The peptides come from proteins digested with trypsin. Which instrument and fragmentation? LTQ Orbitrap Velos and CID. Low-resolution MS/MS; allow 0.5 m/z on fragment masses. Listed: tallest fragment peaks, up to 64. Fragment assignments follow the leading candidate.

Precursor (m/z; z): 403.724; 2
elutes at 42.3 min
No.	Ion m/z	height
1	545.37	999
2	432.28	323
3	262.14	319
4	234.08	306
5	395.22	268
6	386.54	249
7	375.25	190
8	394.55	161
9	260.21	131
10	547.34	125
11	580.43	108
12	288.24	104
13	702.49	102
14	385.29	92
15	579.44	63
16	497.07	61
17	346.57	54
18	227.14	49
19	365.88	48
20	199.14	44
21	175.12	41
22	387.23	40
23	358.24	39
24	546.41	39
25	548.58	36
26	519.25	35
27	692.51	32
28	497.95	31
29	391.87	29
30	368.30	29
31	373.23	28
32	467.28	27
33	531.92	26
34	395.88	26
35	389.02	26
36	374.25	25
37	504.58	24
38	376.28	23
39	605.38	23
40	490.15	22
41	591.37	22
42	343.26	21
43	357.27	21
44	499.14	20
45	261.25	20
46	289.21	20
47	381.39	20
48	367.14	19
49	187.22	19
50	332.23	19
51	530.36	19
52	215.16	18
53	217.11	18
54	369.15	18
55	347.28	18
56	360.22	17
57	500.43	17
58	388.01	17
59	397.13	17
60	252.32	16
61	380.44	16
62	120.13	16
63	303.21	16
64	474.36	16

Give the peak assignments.
260.21 y2 +LK | 432.28 y4 +GD | 545.37 y5 +L | 692.51 y6 +F | 262.14 b2 +NF | 547.34 b5 +LGD | 234.08 a2 | 519.25 a5 | 375.25 b3 or y3 | 394.55 p-H2O++ | 546.41 y5 13C

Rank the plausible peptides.
NFLGDLK
Estimated confidence: 90%

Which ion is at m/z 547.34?
Ion b5 is the peak at m/z 547.34: the first 5 residues (NFLGD), charge 1+.

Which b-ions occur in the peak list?
b2 and b5.